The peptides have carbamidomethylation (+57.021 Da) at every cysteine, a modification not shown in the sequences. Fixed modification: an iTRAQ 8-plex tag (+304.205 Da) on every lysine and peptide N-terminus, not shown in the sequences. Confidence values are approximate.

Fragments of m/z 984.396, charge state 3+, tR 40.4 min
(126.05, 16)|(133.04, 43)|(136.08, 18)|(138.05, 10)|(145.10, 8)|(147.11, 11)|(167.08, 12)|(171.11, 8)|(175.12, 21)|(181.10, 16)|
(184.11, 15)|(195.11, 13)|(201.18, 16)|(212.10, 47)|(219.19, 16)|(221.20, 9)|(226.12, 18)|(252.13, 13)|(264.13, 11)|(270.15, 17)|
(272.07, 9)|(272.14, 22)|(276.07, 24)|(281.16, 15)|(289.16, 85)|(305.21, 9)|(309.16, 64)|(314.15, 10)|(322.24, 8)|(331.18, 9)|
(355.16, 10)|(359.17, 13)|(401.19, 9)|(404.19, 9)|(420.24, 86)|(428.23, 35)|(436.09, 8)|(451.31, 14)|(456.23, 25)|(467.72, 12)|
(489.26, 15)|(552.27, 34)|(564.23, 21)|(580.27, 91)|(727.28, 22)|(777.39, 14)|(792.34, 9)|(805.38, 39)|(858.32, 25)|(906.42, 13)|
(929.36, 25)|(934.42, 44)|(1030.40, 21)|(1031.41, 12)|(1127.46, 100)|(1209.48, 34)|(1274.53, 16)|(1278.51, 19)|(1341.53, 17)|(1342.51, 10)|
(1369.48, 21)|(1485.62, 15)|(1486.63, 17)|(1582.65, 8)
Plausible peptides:
#1 DCPQECDCPPNFPTAMYCDNR (prob. 0.99)
PTMs: only the fixed ones
Elemental formula: C113[13C]7H179N34[15N]O42S5
Interpreted peaks: y1 +R 175.12, y2 +N 289.16, y3 +D 404.19, y4 +C 564.23, y5 +Y 727.28, y6 +M 858.32, y7 +A 929.36, y8 +T 1030.40, y9 +P 1127.46, y10 +F 1274.53, y12 +PN 1485.62, y13 +P 1582.65, b1 +D 420.24, b2 +C 580.27, b4 +PQ 805.38, b5 +E 934.42, b7 +CD 1209.48, y2-17 272.14, a2 552.27, a4 777.39, PN-28 internal 184.11, PP internal 195.11, PN internal 212.10, PQ internal 226.12, PTA-18 internal 252.13, PTA internal 270.15, CD internal 276.07, PPN internal 309.16, PQE internal 355.16, PNF internal 359.17, PTAM internal 401.19, CDC internal 436.09, PPNF internal 456.23, imm(C(cam)) 133.04, imm(Y) 136.08, cleaved tag 305.21, y12 isotope 1486.63

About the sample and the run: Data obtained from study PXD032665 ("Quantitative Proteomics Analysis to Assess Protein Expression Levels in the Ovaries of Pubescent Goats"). Sample: Capra hircus. Sample details: strain: Anhui white goat; material: ovary; itraq mix: prepubertal and pubertal ovaries. The protease here was trypsin. Instrument | Q Exactive HF.